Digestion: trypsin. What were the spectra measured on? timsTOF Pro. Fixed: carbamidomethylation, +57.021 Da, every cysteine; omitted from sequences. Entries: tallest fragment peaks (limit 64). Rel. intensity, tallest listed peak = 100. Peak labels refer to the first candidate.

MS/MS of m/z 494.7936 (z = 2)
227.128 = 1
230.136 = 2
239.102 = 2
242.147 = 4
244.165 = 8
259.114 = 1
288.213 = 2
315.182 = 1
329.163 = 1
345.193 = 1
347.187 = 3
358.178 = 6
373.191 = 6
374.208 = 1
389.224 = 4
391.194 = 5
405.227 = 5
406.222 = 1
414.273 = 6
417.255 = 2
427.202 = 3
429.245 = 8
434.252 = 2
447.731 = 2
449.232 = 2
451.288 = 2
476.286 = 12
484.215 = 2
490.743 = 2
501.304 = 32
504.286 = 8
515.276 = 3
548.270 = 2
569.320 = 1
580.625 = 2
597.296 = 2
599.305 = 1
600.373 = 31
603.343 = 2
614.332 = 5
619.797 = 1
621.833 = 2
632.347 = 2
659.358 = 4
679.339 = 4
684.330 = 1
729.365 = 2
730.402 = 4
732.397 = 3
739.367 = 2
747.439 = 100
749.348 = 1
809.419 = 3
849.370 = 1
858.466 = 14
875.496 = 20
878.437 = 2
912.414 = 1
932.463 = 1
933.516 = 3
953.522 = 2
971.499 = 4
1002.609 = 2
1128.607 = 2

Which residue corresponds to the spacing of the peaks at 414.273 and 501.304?
Taking the difference yields 87.031, in agreement with serine (S), residue mass 87.032.

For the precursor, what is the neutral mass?
A neutral mass of 987.573 Da follows from (m/z − 1.00728) × 2.

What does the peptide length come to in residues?
Residue count: 9.

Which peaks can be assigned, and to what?
b2 (242.147); y2 (244.165); b3 (389.224); y4 (414.273); y8-H2O²⁺ (429.245); y5 (501.304); y6 (600.373); b6-H2O (614.332); b6 (632.347); y7-NH3 (730.402); y7 (747.439); y8-NH3 (858.466); y8 (875.496)

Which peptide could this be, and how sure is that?
IQFVSGLPK (almost certain)

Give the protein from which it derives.
Acetate--CoA ligase (SAMN05444388_110127, A0A1M5SU46), residues 585 to 593 (not unique: other genes encoding it, 1).

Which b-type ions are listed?
b2, b3 and b6.

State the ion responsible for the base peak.
Peak at m/z 747.439, assigned y7: the last 7 residues (FVSGLPK), charge 1+.